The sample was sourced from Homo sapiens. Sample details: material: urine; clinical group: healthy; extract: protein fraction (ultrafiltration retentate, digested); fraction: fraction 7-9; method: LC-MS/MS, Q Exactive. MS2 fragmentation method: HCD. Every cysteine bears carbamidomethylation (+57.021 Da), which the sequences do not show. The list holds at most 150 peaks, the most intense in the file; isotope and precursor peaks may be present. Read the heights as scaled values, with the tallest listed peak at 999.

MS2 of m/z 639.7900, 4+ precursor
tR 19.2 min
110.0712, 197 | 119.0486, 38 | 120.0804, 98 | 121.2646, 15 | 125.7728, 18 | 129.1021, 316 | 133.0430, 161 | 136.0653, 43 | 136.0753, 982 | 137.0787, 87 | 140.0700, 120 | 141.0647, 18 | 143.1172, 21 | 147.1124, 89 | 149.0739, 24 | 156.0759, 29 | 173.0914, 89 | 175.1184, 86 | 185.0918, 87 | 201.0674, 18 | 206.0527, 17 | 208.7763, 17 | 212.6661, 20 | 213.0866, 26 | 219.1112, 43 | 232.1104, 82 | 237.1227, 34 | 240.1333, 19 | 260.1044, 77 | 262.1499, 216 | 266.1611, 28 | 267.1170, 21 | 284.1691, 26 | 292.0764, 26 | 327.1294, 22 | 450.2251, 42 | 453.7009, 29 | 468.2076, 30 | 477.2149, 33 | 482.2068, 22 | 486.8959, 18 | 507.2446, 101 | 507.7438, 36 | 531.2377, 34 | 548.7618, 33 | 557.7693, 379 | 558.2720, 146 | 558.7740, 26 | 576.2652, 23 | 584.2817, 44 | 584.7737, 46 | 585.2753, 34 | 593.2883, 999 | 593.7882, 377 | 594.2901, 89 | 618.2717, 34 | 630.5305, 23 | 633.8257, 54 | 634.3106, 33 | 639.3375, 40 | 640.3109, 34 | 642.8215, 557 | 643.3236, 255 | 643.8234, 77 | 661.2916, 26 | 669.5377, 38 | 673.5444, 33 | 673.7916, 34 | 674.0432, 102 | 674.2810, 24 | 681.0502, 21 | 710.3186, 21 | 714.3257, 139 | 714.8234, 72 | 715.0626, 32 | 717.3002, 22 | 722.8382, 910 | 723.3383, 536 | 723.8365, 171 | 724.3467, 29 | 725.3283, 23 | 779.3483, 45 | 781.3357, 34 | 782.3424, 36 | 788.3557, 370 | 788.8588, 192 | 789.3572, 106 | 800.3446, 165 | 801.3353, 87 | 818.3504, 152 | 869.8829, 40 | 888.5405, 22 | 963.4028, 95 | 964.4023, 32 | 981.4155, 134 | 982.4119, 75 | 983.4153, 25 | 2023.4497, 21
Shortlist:
  AEKSDEGTYMCVATNSAGHRESR (90%)
Elemental formula: C101H162N34O40S2; Calculated mass: 2555.1129 Da; Explained intensity: 80%; Protein's organism: Homo sapiens; Residues whose order the peaks leave open: A1-D5, E6-G7, S16-E21
Peak identities: 175.1184 is y1, 262.1499 is y2, 450.2251 is y8 2+, 507.2446 is y9 2+, 557.7693 is y10 2+, 593.2883 is y11 2+, 642.8215 is y12 2+, 722.8382 is y13 2+, 788.3557 is y14 2+, 869.8829 is y15 2+, 531.2377 is b5, 717.3002 is b7, 818.3504 is b8, 981.4155 is b9, 548.7618 is y10-H2O 2+, 584.2817 is y11-H2O 2+, 584.7737 is y11-NH3 2+, 634.3106 is y12-NH3 2+, 714.3257 is y13-NH3 2+, 779.3483 is y14-H2O 2+, 800.3446 is b8-H2O, 963.4028 is b9-H2O, 482.2068 is b9-H2O 2+, 173.0914 is a2, 232.1104 is int. CV-CO, 260.1044 is int. CV, 292.0764 is int. MC, 110.0712 is imm H, 133.0430 is imm C(cam), 136.0753 is imm Y, 137.0787 is imm Y M+1, 507.7438 is y9 2+ M+1, 558.2720 is y10 2+ M+1, 558.7740 is y10 2+ M+2, 585.2753 is y11-NH3 2+ M+1, 593.7882 is y11 2+ M+1, 594.2901 is y11 2+ M+2, 643.3236 is y12 2+ M+1, 643.8234 is y12 2+ M+2, 714.8234 is y13-NH3 2+ M+1, 723.3383 is y13 2+ M+1, 723.8365 is y13 2+ M+2, 788.8588 is y14 2+ M+1, 789.3572 is y14 2+ M+2, 964.4023 is b9-H2O M+1, 982.4119 is b9 M+1, 983.4153 is b9 M+2